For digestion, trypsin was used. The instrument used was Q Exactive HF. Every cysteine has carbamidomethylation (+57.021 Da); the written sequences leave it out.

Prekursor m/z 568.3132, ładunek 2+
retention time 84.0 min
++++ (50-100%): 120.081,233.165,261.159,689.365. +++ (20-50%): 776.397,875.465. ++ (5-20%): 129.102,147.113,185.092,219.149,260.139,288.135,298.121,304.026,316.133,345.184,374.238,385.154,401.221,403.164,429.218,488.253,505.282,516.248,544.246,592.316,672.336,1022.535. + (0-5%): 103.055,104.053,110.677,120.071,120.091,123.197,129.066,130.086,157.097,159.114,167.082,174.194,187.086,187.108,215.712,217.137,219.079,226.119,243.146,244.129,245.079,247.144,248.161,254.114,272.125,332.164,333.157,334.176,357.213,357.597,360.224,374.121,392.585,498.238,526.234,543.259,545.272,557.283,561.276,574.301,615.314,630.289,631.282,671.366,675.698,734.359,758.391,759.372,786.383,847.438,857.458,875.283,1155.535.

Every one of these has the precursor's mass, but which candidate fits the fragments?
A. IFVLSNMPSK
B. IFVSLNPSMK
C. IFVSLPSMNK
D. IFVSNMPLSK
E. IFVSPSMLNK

The answer is E. In terms of matched b and y ions, the counts are 7 for A, 8 for B, 8 for C, 8 for D and 11 for E.

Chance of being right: 99%
What each peak is:
y1: 147.113
y3: 374.238
y4: 505.282
y5: 592.316
y6: 689.365
y6(2+): 345.184
y7: 776.397
y9: 1022.535
b2: 261.159
b3: 360.224
b8: 875.465
y1-18: 129.102
y1-17: 130.086
y2-17: 244.129
y3-17: 357.213
y4-17: 488.253
y5-18: 574.301
y6-18: 671.366
y6-17: 672.336
y7-18: 758.391
y7-17: 759.372
b2-18: 243.146
b8-18: 857.458
a2: 233.165
int(SP-28): 157.097
int(VS-28): 159.114
int(SP-18): 167.082
int(SP): 185.092
int(VS): 187.108
int(SM): 219.079
int(FV-28): 219.149
int(FV): 247.144
int(SPS-18): 254.114
int(SPS): 272.125
int(PSM-18): 298.121
int(PSM): 316.133
int(SML): 332.164
int(FVS): 334.176
int(SPSM): 403.164
int(PSML): 429.218
int(PSMLN): 543.259
M immonium: 104.053
F immonium: 120.081